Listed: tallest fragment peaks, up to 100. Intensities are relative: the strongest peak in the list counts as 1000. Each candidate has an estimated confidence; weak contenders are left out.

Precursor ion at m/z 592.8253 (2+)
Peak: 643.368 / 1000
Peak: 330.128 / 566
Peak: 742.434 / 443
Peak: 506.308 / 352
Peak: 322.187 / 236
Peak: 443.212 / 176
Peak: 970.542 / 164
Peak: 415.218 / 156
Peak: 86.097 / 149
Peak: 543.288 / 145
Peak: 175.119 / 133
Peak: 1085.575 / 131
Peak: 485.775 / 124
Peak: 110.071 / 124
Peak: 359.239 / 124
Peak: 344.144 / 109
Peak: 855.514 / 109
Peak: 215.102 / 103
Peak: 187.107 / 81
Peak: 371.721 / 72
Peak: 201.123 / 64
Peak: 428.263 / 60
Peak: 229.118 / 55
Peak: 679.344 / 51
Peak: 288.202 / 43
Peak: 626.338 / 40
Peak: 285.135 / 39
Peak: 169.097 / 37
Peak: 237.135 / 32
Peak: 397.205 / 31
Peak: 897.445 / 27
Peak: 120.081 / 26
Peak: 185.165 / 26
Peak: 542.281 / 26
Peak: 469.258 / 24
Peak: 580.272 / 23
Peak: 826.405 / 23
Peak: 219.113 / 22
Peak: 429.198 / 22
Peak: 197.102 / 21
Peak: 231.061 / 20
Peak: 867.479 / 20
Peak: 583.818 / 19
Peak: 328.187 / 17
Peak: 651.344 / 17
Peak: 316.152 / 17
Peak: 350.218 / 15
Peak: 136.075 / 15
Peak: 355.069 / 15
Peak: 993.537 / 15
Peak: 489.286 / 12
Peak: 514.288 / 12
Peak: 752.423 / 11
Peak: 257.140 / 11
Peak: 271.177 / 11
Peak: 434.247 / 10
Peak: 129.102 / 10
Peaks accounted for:
mz,ion
86.097,imm L/I
110.071,imm H
120.081,imm F
175.119,y1
187.107,a2
201.123,int DL-28
215.102,b2
219.113,int FA
229.118,int DL
231.061,int DD
237.135,int VH
257.140,int HF-28
271.177,y2-17
285.135,int HF
288.202,y2
322.187,y5(2+)
328.187,int DLV
330.128,b3
344.144,int DDL
350.218,int LVH
359.239,y3
371.721,y6(2+)
415.218,a4
428.263,y7(2+)
443.212,b4
469.258,int HFAL
485.775,y8(2+)
489.286,y4-17
506.308,y4
514.288,a5
542.281,b5
543.288,y9(2+)
583.818,precursor-18(2+)
626.338,y5-17
643.368,y5
651.344,a6
679.344,b6
742.434,y6
826.405,b7
855.514,y7
897.445,b8
970.542,y8
1085.575,y9
Proposed peptide: VDDLVHFALR - very strong
Mods: none
Elemental formula: C54H85N15O15
Theoretical neutral mass: 1183.6350 Da
Precursor error: +0.9 ppm
Share of listed intensity explained: 95%
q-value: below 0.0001
From protein: mitochondrial processing peptidase (SMACR_05811, A0A8S8ZMY7)
Protein's organism: Sordaria macrospora
Measured neutral mass: 1183.636 Da
Residues the ladder does not order: none

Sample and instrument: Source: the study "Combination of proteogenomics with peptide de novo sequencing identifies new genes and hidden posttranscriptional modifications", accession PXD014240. The material is from Sordaria macrospora. Recorded for this sample: strain: R19027 (wild type); genotype: wild type; genome: PRJNA391581; material: mycelium; time: 7 days; medium: BMM liquid medium; method: trypsin digestion, pH 8. Protein cleavage by trypsin.